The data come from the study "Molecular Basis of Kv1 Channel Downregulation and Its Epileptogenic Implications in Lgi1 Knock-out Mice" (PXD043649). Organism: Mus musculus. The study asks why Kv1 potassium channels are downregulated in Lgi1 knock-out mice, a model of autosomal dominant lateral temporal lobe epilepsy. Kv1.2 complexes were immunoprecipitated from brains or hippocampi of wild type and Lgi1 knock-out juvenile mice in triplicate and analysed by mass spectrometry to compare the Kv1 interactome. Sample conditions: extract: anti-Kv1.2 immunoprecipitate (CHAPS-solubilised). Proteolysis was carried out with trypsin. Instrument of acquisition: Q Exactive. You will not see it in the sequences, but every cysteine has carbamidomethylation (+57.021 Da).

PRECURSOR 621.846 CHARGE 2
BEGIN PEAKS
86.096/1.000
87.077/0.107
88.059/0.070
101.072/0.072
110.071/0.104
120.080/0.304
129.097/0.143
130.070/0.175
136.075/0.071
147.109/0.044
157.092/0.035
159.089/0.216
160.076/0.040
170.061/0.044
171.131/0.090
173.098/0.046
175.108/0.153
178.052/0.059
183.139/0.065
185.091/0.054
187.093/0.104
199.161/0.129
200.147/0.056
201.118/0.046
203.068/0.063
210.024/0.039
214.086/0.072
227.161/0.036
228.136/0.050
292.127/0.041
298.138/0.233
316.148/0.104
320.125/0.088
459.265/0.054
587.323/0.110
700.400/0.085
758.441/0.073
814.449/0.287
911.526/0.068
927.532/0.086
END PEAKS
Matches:
* DSLINLQNGIR, 0.99
PTMs: none
Elemental formula: C52H91N17O18
Calculated mass: 1241.6728 Da
Share of listed intensity explained: 41%
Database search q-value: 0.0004
Protein match: Protein Aster-B (Gramd1b, Q80TI0)
Location: 712-722
Species: Mus musculus
Measured neutral mass: 1241.677 Da
Identified fragments:
- 86.096: imm(L/I)
- 298.138: b3-H2O
- 316.148: b3
- 459.265: y4
- 587.323: y5
- 700.400: y6
- 814.449: y7
- 927.532: y8